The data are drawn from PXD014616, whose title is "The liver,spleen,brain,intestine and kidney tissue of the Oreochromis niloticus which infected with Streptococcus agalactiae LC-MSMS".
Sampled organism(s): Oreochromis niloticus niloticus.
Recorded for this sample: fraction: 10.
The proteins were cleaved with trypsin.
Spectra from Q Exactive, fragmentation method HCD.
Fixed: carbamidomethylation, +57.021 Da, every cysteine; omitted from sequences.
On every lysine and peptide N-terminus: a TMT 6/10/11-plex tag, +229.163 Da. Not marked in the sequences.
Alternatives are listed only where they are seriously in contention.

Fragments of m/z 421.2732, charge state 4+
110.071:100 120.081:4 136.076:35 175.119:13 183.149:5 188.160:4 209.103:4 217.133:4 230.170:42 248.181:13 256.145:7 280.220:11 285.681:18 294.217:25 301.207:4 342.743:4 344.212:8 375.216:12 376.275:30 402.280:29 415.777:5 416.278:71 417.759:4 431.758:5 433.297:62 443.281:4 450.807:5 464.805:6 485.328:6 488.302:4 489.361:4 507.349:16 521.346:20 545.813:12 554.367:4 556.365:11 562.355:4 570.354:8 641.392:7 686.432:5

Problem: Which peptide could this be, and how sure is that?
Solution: KPFPIAHGK, probability 99%

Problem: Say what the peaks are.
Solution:
110.071,Imm-H
120.081,Imm-F
209.103,int(AH)
230.170,whole tag
285.681,y3^2
294.217,b1^2
342.743,b2^2
376.275,y1
416.278,b3^2
417.759,y6-17^2
433.297,y2
464.805,b4^2
521.346,b5^2
570.354,y3
641.392,y4

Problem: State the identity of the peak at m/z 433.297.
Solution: The ion y2 accounts for m/z 433.297: the last 2 residues (GK), charge 1+.